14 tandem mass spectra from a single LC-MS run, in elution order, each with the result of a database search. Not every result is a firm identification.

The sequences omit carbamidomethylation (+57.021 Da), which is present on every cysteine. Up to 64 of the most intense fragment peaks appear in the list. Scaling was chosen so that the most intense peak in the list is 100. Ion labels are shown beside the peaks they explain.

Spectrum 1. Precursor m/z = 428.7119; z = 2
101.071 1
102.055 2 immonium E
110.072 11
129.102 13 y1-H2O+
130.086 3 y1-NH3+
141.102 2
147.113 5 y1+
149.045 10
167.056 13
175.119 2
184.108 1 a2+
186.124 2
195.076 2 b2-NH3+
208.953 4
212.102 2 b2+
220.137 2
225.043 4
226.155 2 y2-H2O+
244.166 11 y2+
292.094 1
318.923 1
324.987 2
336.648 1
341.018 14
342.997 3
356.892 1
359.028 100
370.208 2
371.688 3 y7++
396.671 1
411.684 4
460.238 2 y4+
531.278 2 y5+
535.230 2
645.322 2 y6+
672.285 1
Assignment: NPNASEPK - 90%
Theoretical neutral mass: 855.4086 Da | Matched intensity: 21% | Bonds covered: 6 of 7 | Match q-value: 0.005 | Species: Mus musculus

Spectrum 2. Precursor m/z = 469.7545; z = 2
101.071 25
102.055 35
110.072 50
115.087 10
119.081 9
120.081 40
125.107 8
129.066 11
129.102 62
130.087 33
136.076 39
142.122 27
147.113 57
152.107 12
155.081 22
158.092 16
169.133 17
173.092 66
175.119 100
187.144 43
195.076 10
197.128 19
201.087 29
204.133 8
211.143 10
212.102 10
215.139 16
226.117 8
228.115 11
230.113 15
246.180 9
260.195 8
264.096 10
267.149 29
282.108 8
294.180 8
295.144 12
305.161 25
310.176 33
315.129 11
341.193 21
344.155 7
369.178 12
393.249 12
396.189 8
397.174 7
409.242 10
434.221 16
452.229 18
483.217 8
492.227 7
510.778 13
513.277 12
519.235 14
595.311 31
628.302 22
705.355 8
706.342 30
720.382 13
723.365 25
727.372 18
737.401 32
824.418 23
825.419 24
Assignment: unknown

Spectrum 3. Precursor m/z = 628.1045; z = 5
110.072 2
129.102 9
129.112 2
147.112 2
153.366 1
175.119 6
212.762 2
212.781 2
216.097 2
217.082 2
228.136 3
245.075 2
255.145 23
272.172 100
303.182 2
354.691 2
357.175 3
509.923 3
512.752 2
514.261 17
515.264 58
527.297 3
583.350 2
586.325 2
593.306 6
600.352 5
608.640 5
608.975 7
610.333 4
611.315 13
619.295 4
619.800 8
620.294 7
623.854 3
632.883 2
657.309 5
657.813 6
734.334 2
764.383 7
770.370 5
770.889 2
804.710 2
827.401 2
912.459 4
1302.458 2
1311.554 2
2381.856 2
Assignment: unassigned

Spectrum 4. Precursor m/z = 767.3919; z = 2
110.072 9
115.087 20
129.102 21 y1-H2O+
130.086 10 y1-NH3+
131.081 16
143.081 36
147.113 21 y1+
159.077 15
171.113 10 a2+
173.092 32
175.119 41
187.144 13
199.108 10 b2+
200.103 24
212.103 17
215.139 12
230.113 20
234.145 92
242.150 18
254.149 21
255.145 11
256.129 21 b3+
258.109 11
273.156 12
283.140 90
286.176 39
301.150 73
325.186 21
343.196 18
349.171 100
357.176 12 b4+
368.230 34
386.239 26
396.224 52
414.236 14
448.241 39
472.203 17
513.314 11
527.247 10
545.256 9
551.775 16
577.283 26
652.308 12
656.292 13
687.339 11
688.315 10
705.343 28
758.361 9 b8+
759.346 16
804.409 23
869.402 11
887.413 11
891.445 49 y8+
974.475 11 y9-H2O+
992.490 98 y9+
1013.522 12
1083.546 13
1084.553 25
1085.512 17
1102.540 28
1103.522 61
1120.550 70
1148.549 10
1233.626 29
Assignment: TPGTGKTDDAKVSEK - 80%

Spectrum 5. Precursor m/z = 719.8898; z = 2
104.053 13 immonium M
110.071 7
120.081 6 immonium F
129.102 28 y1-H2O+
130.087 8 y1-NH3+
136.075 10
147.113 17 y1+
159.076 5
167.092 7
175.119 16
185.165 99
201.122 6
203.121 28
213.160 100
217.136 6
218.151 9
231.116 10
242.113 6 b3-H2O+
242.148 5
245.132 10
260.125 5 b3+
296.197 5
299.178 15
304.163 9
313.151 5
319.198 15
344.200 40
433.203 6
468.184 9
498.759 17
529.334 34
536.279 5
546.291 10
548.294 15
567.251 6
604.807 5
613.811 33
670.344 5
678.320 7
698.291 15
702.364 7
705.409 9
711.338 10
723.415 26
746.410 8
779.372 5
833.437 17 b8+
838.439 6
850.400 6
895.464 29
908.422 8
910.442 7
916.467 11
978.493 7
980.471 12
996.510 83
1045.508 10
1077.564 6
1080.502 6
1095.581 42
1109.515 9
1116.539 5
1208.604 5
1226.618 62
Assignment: TASIFQGKQMSLK - 25% or VIGNGSFGVVYQAK - 15%

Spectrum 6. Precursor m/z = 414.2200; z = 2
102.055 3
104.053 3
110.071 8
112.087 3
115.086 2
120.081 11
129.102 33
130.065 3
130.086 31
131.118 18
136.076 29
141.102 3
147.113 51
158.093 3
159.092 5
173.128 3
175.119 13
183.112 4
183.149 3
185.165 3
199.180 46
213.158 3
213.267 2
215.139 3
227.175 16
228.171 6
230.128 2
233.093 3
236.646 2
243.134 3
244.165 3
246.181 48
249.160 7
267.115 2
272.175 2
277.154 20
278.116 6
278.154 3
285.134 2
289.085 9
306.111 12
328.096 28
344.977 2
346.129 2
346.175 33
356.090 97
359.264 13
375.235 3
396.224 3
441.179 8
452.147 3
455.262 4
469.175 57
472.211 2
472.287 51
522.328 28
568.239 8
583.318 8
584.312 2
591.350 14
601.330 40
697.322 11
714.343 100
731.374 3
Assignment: unassigned

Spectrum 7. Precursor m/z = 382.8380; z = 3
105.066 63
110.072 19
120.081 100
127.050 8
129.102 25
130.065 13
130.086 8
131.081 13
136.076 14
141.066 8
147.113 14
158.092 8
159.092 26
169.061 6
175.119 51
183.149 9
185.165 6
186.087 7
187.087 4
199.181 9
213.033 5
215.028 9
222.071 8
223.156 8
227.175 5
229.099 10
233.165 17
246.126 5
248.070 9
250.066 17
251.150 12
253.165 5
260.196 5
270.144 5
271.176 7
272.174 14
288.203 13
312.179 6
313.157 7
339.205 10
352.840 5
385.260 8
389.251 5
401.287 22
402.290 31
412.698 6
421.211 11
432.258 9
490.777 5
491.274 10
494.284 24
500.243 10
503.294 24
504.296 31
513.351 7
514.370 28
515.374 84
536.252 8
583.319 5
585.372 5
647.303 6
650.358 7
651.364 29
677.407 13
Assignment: not identified

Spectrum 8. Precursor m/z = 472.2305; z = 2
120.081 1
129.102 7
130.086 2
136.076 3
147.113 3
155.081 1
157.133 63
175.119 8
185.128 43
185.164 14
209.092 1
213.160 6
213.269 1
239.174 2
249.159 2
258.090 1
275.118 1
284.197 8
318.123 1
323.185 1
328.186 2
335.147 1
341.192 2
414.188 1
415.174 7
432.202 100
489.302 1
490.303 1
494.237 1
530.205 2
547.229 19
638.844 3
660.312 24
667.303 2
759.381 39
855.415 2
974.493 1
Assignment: no reliable match

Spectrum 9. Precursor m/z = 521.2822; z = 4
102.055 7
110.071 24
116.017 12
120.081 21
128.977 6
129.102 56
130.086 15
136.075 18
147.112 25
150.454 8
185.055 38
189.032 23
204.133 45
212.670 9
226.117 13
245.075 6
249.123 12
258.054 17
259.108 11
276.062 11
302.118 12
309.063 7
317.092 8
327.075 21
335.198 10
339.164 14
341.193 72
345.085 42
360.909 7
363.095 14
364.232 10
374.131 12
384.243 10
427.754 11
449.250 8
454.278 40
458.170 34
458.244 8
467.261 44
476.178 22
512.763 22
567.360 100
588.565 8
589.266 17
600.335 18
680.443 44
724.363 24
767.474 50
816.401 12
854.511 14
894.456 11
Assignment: none found

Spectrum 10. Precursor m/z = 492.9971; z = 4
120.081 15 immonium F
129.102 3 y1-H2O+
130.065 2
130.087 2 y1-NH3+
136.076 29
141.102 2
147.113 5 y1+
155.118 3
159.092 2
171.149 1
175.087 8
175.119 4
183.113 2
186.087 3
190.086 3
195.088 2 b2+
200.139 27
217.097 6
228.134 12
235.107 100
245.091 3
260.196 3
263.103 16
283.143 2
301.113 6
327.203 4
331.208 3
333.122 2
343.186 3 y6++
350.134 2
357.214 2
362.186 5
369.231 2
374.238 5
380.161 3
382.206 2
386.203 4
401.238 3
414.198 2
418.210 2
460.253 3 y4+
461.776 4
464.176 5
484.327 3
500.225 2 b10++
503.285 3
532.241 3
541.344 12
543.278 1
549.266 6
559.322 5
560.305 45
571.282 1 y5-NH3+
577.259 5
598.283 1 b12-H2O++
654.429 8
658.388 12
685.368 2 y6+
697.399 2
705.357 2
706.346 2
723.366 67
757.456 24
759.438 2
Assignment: GHSFSFHGAALTAPQQGQK - 65%
Probably co-isolated: DFYGENIK [z=2] - 260.196 = y2+, 263.103 = b2+, 374.238 = y3+, 503.285 = y4+, 560.305 = y5+, 723.366 = y6+

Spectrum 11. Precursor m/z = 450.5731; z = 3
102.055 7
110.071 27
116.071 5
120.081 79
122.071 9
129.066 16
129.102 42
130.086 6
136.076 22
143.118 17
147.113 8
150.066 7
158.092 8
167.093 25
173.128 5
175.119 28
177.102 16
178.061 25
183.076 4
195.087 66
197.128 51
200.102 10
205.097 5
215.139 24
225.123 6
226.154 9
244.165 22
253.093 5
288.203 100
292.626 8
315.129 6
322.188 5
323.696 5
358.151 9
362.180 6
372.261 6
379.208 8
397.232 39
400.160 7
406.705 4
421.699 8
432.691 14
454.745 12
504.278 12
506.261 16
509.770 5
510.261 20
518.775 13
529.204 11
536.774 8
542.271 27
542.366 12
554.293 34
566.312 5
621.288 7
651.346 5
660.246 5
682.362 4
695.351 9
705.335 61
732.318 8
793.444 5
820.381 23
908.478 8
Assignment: unassigned
A peptide near this m/z would explain some peaks: FDHEMFGLKPK [z=3] - 147.113 = y1+, 244.165 = y2+, 372.261 = y3+, 400.160 = b3+, 529.204 = b4+, 542.366 = y5+, 660.246 = b5+

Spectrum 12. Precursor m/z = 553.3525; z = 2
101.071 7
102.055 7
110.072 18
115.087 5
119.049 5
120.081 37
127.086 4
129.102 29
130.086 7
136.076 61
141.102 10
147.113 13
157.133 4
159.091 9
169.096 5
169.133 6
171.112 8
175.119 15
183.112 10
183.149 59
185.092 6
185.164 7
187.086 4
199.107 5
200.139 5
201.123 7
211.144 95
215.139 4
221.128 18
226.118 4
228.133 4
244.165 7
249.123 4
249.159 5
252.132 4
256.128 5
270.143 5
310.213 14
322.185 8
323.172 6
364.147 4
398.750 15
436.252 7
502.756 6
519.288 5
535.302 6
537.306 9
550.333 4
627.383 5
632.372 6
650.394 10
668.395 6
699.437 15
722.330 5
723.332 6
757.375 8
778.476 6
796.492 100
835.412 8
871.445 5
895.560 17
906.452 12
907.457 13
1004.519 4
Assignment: unidentified

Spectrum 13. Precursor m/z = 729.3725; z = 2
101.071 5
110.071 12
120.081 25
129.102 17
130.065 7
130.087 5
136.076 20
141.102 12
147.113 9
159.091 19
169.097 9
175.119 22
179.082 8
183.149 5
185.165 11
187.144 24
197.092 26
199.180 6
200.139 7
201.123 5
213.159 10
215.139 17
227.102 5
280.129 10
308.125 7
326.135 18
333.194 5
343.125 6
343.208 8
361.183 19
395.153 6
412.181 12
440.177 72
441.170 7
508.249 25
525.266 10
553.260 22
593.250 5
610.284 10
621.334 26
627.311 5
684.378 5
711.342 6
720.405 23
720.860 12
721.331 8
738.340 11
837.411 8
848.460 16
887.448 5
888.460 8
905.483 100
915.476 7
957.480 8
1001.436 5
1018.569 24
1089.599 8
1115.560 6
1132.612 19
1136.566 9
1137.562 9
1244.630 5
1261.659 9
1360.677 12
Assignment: not identified

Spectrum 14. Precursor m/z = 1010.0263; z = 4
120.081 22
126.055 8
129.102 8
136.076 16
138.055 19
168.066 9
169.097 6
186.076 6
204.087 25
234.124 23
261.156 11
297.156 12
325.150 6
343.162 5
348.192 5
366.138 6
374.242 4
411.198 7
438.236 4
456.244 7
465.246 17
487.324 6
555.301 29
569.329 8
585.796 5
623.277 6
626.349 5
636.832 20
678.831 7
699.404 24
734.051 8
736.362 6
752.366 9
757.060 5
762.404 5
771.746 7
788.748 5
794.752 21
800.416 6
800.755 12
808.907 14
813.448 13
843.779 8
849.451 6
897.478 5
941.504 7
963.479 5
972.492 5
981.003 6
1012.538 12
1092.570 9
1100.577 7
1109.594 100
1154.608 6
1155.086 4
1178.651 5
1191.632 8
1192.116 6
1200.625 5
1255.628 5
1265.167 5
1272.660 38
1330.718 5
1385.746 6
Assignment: unassigned

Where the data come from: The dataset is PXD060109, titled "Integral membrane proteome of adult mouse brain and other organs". The biological material was derived from Mus musculus. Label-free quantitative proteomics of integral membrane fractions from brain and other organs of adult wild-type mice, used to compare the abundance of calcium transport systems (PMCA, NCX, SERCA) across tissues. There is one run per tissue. The sample: genotype: wild type; material: kidney; extract: integral membrane fraction (carbonate-extracted); time: adult. Digestion was done with trypsin.